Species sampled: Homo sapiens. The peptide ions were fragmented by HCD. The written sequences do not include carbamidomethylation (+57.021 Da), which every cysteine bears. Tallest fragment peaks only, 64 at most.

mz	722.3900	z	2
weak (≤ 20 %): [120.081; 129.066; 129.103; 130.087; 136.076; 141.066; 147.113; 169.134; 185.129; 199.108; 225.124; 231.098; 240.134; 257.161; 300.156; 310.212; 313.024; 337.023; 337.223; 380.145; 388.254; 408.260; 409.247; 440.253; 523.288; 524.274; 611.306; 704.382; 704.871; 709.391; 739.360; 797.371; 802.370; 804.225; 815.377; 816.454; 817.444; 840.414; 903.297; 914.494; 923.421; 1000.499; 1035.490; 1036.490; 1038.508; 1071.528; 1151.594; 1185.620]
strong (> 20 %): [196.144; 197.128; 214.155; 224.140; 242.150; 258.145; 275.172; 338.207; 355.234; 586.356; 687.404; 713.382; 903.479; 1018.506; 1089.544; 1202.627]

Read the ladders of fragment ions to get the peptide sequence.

The 2+ precursor at m/z 722.3900 corresponds to a neutral mass of 1442.765 Da.

Take water plus a proton (19.018) as the start and read the y series from the C-terminus:
y1 147.113: +128.095 = K
y2 275.172: +128.059 = Q
y3 388.254: +113.082 = L/I
y5 586.356: +198.102 = maybe P + T; order not shown
y6 687.404: +101.048 = T
y7 816.454: +129.050 = E
y8 903.479: +87.025 = S
y9 1018.506: +115.027 = D
y10 1089.544: +71.038 = A
y11 1202.627: +113.083 = L/I
MH+ minus the last y ion: 241.15 = maybe L/I + Q; order not shown

From a start of one proton (1.007), the b ions read from the N-terminal end:
b2 242.150: +241.143 = maybe L/I + Q; order not shown
b3 355.234: +113.084 = L/I

What the steps support is {241.143}LADSET{198.102}LQK; they leave the rest open. Each L may be isoleucine.

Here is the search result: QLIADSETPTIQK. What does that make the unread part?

The gap of 241.143 is QL, calculated 241.143.
The gap of 198.102 is PT, calculated 198.100.
Calculated mass 1442.762 Da; observed 1442.765 Da.

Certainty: very strong, 99%
Peak assignments:
ion	m/z
y1	147.113
y2	275.172
y3	388.254
y5	586.356
y6	687.404
y7	816.454
y8	903.479
y9	1018.506
y10	1089.544
y11	1202.627
b2	242.150
b3	355.234
y1-18	129.103
y1-17	130.087
y2-18	257.161
y2-17	258.145
y9-18	1000.499
y10-18	1071.528
b2-18	224.140
b2-17	225.124
b3-18	337.223
b3-17	338.207
b4-18	408.260
b4-17	409.247
b5-18	523.288
b5-17	524.274
b6-17	611.306
b7-18	739.360
b8-18	840.414
b10-18	1038.508
b11-18	1151.594
a2	214.155
precursor-18^2	713.382
int IA	185.129
int TP	199.108
int ET	231.098
int IAD	300.156
int PTIQ	440.253